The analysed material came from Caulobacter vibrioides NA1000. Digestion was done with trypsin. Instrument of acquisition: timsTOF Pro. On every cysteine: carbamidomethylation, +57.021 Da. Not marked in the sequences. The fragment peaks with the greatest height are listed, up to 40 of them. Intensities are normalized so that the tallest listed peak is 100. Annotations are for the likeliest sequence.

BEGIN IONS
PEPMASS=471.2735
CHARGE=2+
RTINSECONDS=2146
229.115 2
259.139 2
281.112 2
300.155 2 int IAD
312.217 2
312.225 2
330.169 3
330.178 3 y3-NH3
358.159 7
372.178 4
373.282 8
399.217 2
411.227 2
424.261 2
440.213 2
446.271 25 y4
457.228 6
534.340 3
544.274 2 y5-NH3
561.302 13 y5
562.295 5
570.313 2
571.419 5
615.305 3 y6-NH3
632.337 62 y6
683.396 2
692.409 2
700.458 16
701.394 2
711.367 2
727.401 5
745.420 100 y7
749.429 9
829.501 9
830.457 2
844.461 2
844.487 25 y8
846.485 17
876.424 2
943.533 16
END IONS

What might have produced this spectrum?
PVIADVTAR [0.99]

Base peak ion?
mz=745.420; ion=y7; description=the last 7 residues (IADVTAR), charge 1+

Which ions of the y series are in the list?
y4, y5, y6, y7 and y8.